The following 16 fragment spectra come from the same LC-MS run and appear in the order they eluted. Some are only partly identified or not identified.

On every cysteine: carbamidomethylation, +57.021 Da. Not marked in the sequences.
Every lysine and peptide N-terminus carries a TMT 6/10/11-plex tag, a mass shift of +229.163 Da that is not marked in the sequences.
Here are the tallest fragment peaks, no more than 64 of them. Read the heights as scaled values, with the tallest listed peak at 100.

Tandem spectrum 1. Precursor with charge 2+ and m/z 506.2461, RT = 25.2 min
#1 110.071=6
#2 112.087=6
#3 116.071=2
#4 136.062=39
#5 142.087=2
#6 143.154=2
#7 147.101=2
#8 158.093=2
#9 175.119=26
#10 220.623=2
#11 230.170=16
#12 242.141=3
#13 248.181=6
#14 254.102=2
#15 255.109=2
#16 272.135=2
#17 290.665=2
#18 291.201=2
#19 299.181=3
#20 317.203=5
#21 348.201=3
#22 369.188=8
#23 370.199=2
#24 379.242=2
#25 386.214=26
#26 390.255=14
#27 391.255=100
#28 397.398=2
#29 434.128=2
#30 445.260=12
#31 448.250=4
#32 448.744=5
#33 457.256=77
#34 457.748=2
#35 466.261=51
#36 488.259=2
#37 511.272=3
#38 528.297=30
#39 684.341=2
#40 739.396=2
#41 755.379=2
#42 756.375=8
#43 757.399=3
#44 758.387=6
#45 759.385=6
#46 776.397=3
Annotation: 112.087 [immonium R-NH3], 158.093 [y1-NH3], 175.119 [y1], 230.170 [tag ion], 317.203 [b1], 457.256 [y4], 511.272 [y5-NH3], 528.297 [y5], 739.396 [b6-H3PO4]
Rank 1: SS(ph)ANAPR
Reliability: 30%
Runners-up: anything else (prob. 70%)

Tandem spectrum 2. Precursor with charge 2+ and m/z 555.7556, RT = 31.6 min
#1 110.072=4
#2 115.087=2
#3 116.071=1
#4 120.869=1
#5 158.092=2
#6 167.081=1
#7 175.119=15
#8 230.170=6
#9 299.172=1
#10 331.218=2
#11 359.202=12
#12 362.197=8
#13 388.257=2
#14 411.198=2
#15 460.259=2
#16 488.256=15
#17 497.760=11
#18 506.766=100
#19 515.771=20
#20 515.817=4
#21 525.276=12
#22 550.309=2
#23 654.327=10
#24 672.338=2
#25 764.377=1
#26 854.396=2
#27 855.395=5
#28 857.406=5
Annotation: -
Rank 1: no peptide assigned

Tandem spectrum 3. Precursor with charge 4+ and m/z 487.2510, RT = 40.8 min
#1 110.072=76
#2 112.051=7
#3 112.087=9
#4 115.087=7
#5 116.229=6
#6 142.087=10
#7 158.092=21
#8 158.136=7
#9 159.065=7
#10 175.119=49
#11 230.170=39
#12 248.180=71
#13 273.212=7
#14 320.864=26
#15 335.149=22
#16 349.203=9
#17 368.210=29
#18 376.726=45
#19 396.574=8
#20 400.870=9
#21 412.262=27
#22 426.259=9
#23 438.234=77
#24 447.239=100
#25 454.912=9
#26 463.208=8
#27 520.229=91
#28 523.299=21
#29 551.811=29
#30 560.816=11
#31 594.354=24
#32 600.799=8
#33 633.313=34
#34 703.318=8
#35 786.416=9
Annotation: -
Rank 1: no peptide assigned

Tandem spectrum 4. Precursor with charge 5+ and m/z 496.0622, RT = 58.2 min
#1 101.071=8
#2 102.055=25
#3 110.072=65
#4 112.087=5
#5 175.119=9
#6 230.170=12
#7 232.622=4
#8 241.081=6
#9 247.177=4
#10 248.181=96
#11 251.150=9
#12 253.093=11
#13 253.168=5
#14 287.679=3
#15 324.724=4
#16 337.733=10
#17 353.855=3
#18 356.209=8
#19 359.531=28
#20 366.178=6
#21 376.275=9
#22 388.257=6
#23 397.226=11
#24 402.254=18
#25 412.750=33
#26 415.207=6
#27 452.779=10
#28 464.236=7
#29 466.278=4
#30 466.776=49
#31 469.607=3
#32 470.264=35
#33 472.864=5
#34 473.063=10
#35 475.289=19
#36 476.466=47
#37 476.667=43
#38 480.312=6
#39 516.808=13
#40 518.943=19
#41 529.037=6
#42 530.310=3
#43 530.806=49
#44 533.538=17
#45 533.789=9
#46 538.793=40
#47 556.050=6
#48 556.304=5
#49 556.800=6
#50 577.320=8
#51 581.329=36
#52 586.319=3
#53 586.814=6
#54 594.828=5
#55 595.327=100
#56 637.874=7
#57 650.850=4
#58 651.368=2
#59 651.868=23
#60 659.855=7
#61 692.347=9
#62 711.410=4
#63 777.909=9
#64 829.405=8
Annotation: -
Rank 1: unknown

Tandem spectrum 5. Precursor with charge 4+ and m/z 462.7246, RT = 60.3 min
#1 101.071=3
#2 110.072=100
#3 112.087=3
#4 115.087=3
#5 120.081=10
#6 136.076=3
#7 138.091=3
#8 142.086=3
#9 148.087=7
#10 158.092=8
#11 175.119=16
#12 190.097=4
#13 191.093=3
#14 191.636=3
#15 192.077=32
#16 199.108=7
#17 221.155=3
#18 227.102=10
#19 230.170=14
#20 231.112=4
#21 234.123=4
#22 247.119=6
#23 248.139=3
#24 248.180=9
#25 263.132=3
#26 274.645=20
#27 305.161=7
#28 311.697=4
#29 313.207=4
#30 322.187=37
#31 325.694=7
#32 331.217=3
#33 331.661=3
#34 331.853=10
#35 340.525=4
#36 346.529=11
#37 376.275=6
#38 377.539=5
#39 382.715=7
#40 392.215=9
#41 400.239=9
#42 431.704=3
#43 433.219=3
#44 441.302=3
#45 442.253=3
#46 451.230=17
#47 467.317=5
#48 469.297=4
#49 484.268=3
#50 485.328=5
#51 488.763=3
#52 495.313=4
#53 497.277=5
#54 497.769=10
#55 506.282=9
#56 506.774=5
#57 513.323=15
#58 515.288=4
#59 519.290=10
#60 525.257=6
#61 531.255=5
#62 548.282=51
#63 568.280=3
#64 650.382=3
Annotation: -
Rank 1: no reliable match

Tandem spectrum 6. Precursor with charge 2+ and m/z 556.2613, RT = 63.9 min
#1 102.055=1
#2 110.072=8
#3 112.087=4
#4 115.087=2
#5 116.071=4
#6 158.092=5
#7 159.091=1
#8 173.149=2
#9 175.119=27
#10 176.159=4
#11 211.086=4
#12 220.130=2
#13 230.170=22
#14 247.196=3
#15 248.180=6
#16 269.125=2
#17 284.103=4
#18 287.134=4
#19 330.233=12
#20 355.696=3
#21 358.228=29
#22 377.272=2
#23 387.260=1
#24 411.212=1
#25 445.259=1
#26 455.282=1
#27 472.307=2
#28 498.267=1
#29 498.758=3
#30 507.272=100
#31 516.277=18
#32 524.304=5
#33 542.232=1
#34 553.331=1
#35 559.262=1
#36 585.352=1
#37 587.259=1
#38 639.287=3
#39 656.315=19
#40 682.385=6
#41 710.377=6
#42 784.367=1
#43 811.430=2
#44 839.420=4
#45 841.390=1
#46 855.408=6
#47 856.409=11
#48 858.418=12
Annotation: -
Rank 1: not identified

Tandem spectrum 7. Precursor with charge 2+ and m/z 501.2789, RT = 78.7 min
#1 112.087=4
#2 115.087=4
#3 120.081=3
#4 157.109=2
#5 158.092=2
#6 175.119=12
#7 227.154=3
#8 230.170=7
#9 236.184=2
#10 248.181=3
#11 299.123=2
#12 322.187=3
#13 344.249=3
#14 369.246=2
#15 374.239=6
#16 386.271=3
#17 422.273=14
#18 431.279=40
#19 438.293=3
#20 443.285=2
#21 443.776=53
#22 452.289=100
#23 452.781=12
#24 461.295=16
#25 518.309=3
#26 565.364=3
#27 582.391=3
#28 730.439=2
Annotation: -
Rank 1: no confident match

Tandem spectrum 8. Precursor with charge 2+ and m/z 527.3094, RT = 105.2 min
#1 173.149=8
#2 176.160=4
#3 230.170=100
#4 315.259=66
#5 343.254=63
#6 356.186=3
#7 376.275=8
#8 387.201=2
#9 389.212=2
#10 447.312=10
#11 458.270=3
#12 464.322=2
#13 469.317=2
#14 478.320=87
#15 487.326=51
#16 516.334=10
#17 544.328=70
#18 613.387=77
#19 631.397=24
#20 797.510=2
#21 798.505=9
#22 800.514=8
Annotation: -
Rank 1: no confident match

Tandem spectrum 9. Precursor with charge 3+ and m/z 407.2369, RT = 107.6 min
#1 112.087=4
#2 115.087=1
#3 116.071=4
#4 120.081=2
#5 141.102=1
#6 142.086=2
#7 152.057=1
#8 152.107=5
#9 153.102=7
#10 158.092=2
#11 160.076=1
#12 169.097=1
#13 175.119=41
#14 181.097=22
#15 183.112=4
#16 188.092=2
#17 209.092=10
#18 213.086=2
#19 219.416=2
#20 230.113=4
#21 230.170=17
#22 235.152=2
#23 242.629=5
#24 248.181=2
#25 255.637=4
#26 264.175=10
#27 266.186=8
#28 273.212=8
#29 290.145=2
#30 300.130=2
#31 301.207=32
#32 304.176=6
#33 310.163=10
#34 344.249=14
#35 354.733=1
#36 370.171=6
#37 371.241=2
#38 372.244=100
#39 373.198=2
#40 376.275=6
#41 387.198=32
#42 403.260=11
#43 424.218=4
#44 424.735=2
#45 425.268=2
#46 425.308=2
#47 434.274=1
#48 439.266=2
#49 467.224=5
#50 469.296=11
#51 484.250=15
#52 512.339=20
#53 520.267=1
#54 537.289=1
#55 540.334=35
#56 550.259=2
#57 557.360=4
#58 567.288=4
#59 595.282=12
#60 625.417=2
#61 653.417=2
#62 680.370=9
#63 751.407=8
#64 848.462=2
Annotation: -
Rank 1: unknown

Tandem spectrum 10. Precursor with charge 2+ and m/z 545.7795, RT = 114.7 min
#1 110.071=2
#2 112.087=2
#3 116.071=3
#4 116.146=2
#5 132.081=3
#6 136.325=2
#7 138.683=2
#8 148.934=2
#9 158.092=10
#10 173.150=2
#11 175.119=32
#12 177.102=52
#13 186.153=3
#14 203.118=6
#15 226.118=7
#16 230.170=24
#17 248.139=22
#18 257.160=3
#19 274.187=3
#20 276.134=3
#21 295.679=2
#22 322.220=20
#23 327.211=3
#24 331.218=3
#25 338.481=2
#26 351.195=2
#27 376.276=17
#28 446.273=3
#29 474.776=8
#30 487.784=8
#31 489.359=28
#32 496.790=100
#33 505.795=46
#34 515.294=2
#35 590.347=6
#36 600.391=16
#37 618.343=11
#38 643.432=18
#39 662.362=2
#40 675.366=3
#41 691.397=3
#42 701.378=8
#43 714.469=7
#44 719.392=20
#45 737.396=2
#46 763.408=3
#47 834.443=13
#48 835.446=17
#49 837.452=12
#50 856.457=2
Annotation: 112.087 [immonium R-NH3], 158.092 [y1-NH3], 175.119 [y1], 230.170 [tag ion], 257.160 [y2-NH3], 274.187 [y2], 331.218 [b1], 446.273 [y4], 496.790 [p-H3PO4^2+], 515.294 [y5-H3PO4], 618.343 [b4-H3PO4], 662.362 [y6-H3PO4], 719.392 [b5-H3PO4]
Rank 1: TFS(ph)ATVR
Reliability: 90%
Modified residues: phosphorylation on S3
Precursor mass error: +2.0 ppm
Bonds covered: 4 of 6
Protein: Calcium-regulated heat stable protein 1 (Carhsp1, Q9CR86)
Position in protein: 51-57

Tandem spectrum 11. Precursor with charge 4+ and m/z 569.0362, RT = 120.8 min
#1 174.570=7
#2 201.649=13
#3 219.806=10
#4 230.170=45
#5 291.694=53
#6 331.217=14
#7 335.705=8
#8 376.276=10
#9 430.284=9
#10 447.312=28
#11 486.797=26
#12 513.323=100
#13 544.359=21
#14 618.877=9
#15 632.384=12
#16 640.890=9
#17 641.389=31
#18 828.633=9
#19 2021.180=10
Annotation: -
Rank 1: none found

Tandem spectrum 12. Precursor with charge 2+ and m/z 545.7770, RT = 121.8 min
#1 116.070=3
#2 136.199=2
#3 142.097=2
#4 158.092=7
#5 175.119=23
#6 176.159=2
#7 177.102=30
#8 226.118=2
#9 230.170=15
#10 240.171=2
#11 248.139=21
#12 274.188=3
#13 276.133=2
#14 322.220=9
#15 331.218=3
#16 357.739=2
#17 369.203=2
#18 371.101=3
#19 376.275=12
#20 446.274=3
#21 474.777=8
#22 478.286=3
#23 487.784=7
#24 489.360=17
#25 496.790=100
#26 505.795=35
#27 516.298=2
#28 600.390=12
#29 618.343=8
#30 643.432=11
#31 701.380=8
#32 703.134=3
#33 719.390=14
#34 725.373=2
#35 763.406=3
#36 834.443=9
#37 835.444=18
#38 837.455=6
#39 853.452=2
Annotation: 158.092 [y1-NH3], 175.119 [y1], 230.170 [tag ion], 274.188 [y2], 331.218 [b1], 446.274 [y4], 478.286 [b2], 496.790 [p-H3PO4^2+], 618.343 [b4-H3PO4], 719.390 [b5-H3PO4]
Rank 1: TFS(ph)ATVR
Reliability: 90%
Modified residues: phosphorylation on S3
Precursor mass error: -2.6 ppm
Bonds covered: 5 of 6
Protein: Calcium-regulated heat stable protein 1 (Carhsp1, Q9CR86)
Position in protein: 51-57

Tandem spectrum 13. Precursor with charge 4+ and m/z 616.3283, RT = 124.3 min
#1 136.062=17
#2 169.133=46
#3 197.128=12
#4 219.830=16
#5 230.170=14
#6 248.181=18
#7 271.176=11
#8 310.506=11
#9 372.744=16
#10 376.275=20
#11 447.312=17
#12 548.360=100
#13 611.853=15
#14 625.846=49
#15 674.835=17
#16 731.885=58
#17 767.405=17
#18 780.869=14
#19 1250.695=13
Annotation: -
Rank 1: unknown

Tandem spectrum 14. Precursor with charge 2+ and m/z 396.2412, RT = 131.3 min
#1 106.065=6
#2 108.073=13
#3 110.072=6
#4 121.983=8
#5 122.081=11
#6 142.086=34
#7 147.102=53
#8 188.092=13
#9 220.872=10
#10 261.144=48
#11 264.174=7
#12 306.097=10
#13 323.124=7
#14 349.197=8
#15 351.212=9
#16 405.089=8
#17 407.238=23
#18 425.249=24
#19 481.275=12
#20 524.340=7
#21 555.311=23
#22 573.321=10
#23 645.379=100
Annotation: -
Rank 1: no confident match

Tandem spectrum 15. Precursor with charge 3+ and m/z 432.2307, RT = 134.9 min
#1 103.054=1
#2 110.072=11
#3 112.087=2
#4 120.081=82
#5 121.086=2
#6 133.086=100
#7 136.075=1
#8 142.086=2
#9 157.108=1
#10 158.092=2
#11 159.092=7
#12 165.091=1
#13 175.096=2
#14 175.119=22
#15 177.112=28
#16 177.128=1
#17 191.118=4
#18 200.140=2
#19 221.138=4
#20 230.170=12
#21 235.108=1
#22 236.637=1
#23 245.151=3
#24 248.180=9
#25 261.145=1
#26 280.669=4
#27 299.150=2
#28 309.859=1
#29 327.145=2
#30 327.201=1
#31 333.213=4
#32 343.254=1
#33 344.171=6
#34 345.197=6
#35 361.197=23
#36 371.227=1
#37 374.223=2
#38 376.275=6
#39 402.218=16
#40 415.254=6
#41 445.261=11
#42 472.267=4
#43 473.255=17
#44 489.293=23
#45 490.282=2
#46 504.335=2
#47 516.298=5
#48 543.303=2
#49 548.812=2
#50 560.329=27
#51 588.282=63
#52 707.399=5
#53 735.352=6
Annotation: -
Rank 1: none found

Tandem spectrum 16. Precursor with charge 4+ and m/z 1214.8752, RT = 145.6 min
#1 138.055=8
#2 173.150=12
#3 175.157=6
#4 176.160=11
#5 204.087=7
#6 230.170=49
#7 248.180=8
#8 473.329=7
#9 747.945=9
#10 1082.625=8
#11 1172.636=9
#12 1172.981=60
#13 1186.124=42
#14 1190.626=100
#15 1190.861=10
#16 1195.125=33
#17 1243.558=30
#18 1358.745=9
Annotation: -
Rank 1: unknown

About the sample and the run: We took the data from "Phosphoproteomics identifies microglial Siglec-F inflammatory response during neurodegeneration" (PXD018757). The origin of the sample is Mus musculus. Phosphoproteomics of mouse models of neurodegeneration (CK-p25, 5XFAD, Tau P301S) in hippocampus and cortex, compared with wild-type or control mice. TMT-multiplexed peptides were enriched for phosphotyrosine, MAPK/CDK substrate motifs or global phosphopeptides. Recorded for this sample: method: TMT labelled, phosphopeptide enrichment, LC-MS/MS. Digest: trypsin. Fragmentation | HCD.